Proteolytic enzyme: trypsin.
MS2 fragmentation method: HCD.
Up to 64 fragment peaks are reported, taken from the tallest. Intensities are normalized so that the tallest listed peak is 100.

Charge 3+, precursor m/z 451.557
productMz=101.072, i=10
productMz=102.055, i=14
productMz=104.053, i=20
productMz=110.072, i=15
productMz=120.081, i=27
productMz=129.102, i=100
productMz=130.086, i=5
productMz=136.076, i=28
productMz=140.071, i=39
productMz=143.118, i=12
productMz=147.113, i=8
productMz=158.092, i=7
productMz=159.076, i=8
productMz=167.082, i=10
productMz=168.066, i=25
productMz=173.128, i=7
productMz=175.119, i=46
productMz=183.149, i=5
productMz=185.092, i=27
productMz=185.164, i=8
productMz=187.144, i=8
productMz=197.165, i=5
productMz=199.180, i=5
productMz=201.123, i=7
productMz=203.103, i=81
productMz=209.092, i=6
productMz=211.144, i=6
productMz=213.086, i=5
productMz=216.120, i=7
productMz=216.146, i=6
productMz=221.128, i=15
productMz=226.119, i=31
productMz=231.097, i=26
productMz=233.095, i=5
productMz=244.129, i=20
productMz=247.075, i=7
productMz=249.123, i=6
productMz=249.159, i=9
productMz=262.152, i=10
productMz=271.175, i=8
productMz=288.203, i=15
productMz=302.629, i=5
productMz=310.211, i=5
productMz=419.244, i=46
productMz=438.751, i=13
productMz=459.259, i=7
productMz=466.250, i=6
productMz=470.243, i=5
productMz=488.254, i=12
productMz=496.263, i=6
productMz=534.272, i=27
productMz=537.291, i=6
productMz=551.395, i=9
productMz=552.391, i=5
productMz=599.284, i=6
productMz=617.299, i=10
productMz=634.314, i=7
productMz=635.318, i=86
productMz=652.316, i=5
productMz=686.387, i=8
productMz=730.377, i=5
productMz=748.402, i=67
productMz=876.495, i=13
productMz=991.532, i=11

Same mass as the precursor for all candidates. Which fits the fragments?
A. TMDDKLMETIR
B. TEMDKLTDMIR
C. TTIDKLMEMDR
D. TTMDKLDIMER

B

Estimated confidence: high
Assignments:
  102.055 imm. E
  104.053 imm. M
  158.092 y1-NH3
  175.119 y1
  203.103 a2
  213.086 b2-H2O
  231.097 b2
  244.129 DK internal
  247.075 MD internal
  271.175 y2-NH3
  288.203 y2
  419.244 y3
  438.751 y7²⁺
  488.254 MDKL internal
  496.263 y8²⁺
  534.272 y4
  635.318 y5
  748.402 y6
  876.495 y7
  991.532 y8